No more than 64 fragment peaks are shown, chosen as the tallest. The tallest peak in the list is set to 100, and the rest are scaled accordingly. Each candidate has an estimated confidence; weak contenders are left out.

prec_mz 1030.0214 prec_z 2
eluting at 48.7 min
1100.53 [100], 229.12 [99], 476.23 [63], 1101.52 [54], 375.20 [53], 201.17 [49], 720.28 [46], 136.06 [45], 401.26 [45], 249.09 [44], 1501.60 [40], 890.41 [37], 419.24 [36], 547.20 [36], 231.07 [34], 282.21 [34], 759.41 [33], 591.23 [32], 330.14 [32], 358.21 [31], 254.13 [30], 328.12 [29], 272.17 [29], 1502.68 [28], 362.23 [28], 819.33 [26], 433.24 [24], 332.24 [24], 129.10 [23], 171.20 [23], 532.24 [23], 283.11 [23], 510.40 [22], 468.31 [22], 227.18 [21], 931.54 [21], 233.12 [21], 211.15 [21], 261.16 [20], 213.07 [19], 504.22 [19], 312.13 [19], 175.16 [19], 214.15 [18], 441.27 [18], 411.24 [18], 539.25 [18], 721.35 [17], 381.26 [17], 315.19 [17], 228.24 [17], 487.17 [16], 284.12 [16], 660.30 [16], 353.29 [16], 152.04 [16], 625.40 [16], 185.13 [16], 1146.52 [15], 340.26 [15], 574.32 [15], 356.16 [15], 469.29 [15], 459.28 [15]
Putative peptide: AVTM[Oxidation]IAENLPLAVEDGSNAK
Chance of being right: 98%
Modifications: oxidation on M4
Elemental formula: C87H147N23O32S
Calculated mass: 2058.0303 Da
Intensity explained: 36%
Bonds covered: 11 of 19
Peak annotations: y3 +NAK = 332.24, y4 +S = 419.24, y5 +G = 476.23, y6 +D = 591.23, y7 +E = 720.28, y8 +V = 819.33, y9 +A = 890.41, y11 +PL = 1100.53, b2 +AV = 171.20, b3 +T = 272.17, b5 +M[Oxidation]I = 532.24, y1-H2O = 129.10, y3-NH3 = 315.19, y5-NH3 = 459.28, y6-NH3 = 574.32, b3-H2O = 254.13, a5 = 504.22, a9 = 931.54, y7 13C = 721.35, y11 13C = 1101.52

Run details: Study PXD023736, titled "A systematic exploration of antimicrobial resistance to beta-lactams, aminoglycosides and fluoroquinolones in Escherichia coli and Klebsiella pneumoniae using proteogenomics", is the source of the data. Species: Escherichia coli. The sample: material: cell pellet; medium: Mueller-Hinton II broth; time: overnight culture. The digesting enzyme was trypsin. The measurements used Orbitrap Fusion Lumos as the mass spectrometer and HCD for fragmentation. Fragment tolerance: 0.5 m/z.